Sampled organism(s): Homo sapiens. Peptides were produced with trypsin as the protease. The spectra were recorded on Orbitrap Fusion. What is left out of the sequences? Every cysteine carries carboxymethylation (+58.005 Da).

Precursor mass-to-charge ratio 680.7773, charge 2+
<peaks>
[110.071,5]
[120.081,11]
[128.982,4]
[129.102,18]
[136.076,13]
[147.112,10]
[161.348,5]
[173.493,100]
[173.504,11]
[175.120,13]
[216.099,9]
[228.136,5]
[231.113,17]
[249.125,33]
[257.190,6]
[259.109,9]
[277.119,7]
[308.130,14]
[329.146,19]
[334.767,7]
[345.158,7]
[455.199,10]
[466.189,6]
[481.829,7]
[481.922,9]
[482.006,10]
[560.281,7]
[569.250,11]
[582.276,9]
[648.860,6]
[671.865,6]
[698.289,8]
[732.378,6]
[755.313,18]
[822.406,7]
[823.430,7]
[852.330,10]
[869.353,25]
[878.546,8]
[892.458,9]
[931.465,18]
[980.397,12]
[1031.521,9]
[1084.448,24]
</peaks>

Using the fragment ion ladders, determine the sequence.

Given a precursor m/z of 680.7773 and a charge of 2+, the neutral mass equals 1359.540 Da.

For the y series, read from the C-terminus and start from water plus a proton (19.018):
y1 147.112: +128.094 = K
y2 308.130: +161.018 = C(+58.01)
y3 455.199: +147.069 = F
y4 569.250: +114.051 = N
y5 698.289: +129.039 = E
y6 755.313: +57.024 = G
y7 869.353: +114.040 = N
y9 1084.448: +215.095 = perhaps N + T, or Q + S (order unknown)
Last y ion to MH+: 276.10 = perhaps E + F (order unknown)

That gives (276.10 Da)(215.095 Da)NGENFCK; these steps do not settle the rest.

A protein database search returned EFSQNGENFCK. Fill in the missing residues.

276.10: EF, 276.111 by calculation
215.095: SQ, 215.091 by calculation
Total: 1359.540 Da calculated, 1359.540 Da from the precursor.

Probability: 99%
Fragment assignments: 147.112 [y1] | 308.130 [y2] | 455.199 [y3] | 569.250 [y4] | 698.289 [y5] | 755.313 [y6] | 869.353 [y7] | 1084.448 [y9] | 277.119 [b2] | 129.102 [y1-H2O] | 852.330 [y7-NH3] | 980.397 [y8-NH3] | 259.109 [b2-H2O] | 249.125 [a2] | 120.081 [imm. F]